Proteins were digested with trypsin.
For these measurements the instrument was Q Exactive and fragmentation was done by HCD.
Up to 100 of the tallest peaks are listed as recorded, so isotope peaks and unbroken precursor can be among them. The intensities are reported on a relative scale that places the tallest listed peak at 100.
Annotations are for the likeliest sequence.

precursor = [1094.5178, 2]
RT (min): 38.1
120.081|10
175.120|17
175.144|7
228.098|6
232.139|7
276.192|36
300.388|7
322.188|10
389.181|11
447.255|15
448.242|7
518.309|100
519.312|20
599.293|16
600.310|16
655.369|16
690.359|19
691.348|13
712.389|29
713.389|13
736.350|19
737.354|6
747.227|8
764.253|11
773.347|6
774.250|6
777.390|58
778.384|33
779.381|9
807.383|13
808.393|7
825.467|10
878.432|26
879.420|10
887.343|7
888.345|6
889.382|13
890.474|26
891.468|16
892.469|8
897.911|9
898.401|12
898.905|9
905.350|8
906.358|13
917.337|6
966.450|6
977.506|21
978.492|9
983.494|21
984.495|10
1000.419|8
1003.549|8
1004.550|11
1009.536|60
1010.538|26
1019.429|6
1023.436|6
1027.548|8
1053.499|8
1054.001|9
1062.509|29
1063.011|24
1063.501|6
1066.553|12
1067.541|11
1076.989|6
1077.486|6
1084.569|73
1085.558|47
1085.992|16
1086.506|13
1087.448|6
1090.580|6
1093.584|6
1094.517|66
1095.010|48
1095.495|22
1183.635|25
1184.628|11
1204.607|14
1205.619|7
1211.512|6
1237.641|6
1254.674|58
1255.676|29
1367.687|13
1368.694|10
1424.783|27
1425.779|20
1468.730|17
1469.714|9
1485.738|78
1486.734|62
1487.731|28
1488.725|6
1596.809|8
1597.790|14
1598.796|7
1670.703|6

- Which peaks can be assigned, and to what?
  175.120 y1 +R, 322.188 y2 +F, 518.309 y4 +PV, 655.369 y5 +H, 712.389 y6 +G, 825.467 y7 +L, 1027.548 y8 +W[Oxidation], 1084.569 y9 +G, 1183.635 y10 +V, 1254.674 y11 +A, 1424.783 y13 +GI, 764.253 b8, 1067.541 y9-17, 1237.641 y11-17, 747.227 b8-17, 917.337 b10-17, 1087.448 b12-17, 1085.992 p-17^2+, 1094.517 p^2+, 120.081 immonium F, 519.312 y4 isotope, 713.389 y6 isotope, 1095.010 p^2+ isotope, 1255.676 y11 isotope, 1425.779 y13 isotope

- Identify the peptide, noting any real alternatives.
  AGSM[Oxidation]DNGDGIAVGW[Oxidation]LGHPVFR (90%)

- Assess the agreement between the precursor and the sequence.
  Compared with the calculated m/z (1094.5156), the error amounts to +2.0 ppm.

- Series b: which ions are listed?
  b8.

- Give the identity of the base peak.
  The signal at m/z 518.309 corresponds to y4, namely the last 4 residues (PVFR), charge 1+.